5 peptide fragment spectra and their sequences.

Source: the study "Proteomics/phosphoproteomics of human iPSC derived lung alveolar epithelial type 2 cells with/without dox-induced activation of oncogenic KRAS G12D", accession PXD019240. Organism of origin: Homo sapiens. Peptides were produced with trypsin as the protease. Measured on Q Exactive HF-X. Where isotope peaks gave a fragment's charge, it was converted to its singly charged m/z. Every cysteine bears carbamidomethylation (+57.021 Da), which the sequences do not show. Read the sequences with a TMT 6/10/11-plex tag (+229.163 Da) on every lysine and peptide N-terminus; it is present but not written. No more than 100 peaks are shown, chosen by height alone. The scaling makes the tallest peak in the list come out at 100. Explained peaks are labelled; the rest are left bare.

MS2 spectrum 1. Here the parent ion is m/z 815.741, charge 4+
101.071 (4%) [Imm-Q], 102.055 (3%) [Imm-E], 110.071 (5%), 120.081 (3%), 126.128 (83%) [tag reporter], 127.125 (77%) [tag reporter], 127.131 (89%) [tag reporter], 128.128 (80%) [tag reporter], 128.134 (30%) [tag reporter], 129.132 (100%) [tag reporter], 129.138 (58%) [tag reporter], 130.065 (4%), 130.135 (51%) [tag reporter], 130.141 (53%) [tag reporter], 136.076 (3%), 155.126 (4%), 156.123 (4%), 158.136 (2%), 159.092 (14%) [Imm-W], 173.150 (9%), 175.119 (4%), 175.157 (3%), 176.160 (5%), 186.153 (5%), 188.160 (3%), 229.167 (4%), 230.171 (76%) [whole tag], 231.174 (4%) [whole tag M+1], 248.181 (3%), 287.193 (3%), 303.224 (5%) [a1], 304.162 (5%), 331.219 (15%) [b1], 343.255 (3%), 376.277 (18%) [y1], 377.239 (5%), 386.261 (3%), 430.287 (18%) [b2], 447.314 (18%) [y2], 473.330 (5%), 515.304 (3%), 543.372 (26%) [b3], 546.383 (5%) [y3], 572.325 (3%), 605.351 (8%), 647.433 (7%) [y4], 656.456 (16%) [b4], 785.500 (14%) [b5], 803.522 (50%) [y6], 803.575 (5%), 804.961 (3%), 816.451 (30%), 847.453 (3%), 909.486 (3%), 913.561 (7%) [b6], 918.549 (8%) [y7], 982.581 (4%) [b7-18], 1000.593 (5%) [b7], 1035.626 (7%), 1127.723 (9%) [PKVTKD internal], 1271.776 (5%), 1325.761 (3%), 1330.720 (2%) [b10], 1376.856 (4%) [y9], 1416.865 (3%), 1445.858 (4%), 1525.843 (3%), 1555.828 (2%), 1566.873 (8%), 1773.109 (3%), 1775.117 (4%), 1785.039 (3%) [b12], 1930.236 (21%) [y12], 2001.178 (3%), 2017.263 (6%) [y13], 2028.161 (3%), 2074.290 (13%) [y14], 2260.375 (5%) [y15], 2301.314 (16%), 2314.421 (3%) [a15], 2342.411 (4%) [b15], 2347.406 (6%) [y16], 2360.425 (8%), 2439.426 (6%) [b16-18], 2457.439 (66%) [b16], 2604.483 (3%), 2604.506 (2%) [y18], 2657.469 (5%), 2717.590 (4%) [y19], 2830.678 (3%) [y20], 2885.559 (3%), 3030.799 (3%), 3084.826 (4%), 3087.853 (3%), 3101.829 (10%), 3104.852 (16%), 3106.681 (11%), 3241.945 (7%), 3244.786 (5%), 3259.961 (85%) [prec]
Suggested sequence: TVIIEQSWGSPKVTKDGVTVAK (0.99)

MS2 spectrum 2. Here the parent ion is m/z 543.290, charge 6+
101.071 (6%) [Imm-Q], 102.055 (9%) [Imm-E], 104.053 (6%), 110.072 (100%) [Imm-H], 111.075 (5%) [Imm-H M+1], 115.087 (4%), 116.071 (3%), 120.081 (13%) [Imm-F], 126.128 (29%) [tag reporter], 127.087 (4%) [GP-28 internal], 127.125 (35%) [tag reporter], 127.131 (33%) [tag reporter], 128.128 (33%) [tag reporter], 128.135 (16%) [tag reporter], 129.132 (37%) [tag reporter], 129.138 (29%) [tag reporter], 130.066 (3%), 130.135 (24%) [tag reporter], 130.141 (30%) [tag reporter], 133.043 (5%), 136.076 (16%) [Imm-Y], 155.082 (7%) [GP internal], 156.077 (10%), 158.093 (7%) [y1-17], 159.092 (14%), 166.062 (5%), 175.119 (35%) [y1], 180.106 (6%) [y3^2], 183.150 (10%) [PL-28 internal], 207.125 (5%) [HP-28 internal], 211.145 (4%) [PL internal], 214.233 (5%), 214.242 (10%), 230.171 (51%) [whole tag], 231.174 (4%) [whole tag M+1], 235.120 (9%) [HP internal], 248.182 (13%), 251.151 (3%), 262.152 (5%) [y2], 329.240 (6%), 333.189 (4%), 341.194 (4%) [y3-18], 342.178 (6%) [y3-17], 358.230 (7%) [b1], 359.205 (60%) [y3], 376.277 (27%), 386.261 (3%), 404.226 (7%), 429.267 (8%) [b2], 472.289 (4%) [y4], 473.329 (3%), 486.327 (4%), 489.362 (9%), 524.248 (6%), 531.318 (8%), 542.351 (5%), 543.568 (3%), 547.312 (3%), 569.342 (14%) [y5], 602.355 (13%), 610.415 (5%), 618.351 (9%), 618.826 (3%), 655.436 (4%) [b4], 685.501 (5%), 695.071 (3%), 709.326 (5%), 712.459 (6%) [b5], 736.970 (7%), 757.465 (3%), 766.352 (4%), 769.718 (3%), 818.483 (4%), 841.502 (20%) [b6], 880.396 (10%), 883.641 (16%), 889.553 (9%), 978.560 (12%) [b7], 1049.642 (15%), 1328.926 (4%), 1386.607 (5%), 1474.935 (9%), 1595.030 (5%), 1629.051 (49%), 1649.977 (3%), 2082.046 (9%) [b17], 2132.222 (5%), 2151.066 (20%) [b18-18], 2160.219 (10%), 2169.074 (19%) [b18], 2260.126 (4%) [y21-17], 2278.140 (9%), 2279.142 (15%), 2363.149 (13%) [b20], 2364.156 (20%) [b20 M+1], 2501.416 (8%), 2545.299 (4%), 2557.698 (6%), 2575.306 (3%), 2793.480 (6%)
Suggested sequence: QAILGEHPSSFRHDGYGSHGPLLPLPSR (0.99)

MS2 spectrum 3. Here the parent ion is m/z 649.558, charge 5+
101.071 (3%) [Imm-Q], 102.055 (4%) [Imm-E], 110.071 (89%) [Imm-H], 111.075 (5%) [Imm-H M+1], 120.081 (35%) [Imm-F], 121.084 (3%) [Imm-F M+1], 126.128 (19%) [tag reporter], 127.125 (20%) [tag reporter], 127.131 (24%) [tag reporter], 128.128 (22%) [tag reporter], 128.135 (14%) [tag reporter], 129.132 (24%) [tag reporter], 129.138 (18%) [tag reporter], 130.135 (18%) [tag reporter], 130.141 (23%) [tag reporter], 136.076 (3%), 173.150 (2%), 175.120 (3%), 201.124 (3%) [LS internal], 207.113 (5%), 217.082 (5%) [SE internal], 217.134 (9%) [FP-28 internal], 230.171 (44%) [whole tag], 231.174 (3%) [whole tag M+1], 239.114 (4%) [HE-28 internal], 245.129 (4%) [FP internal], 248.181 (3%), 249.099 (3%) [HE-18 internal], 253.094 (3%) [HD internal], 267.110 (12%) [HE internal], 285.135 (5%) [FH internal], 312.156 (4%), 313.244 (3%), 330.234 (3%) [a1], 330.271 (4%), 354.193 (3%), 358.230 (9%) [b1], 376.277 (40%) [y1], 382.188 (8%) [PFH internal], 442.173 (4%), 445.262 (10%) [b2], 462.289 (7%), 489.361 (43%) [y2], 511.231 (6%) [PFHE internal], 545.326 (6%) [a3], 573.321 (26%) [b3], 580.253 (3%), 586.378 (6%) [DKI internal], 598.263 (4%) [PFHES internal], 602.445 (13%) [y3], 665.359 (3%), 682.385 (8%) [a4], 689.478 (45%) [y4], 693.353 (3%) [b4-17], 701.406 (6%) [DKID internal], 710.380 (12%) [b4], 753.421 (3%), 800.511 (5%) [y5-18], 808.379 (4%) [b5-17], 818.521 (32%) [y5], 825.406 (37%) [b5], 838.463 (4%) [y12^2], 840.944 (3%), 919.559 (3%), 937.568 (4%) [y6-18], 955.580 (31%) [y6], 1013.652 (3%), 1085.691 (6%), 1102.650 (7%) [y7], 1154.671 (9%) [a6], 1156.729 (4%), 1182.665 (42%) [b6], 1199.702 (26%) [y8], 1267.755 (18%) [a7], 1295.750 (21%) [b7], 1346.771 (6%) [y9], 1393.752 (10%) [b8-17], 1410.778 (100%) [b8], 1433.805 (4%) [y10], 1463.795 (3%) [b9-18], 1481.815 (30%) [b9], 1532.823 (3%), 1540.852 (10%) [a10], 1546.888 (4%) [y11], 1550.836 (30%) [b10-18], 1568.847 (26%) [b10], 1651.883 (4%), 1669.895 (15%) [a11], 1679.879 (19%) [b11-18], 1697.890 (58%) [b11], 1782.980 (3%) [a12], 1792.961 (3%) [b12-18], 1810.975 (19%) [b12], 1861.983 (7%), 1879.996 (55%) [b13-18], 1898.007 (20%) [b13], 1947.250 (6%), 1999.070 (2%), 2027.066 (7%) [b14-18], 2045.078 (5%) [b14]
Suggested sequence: QSQHDKIDASELSFPFHESILK (0.99)

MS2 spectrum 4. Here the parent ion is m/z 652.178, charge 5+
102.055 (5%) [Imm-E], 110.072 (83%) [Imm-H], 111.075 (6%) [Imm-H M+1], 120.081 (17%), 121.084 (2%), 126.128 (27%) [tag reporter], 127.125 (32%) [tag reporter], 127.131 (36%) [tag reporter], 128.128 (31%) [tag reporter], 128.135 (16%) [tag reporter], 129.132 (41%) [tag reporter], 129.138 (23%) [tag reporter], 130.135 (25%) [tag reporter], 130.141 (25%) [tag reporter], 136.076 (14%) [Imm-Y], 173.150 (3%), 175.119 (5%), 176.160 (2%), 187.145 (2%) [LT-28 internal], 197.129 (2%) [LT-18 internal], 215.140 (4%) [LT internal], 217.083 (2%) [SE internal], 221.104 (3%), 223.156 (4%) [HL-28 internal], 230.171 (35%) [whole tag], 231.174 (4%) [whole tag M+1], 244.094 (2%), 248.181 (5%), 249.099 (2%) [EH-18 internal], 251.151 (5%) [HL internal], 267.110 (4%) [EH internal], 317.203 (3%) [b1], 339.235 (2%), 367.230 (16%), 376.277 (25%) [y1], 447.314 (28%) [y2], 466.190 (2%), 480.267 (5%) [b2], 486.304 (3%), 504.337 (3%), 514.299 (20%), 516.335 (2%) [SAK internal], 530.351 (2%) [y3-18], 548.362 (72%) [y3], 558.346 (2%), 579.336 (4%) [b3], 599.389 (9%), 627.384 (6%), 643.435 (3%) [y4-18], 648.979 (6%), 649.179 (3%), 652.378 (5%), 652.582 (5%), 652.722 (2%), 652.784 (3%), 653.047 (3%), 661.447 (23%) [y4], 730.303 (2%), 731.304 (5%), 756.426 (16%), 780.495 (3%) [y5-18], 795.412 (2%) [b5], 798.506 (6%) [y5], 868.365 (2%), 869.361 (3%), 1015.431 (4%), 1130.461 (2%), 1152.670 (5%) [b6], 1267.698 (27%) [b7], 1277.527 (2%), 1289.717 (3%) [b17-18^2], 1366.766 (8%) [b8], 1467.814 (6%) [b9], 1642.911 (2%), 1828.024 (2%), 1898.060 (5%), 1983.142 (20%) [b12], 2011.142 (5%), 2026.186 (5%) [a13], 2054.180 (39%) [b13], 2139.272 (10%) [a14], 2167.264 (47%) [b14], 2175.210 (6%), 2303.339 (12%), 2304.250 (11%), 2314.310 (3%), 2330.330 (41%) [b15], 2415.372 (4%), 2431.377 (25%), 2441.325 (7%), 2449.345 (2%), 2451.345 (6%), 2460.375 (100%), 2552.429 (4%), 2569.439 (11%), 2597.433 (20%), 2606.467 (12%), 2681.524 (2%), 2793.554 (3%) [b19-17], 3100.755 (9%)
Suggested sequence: SYVSEKDVTSAKALYEHLTAK (0.99)

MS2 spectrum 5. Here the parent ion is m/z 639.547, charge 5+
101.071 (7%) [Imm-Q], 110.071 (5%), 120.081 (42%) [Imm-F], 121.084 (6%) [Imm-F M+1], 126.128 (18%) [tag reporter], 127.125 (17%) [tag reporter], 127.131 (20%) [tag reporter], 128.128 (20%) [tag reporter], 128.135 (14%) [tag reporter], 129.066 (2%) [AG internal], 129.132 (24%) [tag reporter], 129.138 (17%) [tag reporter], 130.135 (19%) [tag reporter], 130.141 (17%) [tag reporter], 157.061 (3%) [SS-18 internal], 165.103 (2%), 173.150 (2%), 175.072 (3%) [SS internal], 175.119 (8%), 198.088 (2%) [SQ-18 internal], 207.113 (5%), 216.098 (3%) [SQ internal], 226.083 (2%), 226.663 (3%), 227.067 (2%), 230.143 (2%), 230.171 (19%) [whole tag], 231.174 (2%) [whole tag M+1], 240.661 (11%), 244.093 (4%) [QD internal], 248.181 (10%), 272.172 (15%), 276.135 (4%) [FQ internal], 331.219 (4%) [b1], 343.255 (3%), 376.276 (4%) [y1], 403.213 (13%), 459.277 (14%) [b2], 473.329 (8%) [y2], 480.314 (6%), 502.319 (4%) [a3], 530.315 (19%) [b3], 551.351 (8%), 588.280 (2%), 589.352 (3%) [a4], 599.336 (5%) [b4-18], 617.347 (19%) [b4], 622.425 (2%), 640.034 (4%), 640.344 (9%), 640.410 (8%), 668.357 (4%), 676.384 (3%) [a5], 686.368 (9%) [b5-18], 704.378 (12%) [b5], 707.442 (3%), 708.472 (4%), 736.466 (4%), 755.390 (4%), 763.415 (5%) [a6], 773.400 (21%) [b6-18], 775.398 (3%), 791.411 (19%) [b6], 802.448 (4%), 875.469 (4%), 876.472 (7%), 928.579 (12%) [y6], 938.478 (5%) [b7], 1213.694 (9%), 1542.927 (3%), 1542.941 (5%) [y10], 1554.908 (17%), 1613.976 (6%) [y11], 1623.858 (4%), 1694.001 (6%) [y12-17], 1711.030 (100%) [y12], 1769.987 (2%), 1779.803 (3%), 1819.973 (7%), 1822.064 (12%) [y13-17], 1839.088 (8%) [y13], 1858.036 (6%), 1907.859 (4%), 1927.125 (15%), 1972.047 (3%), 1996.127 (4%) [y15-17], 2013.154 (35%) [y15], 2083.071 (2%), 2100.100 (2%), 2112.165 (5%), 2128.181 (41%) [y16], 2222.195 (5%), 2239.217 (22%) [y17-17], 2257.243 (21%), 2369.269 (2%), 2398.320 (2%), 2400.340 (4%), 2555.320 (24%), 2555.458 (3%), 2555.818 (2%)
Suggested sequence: TQASSSFQDSSQPAGKAEGIREPK (0.99)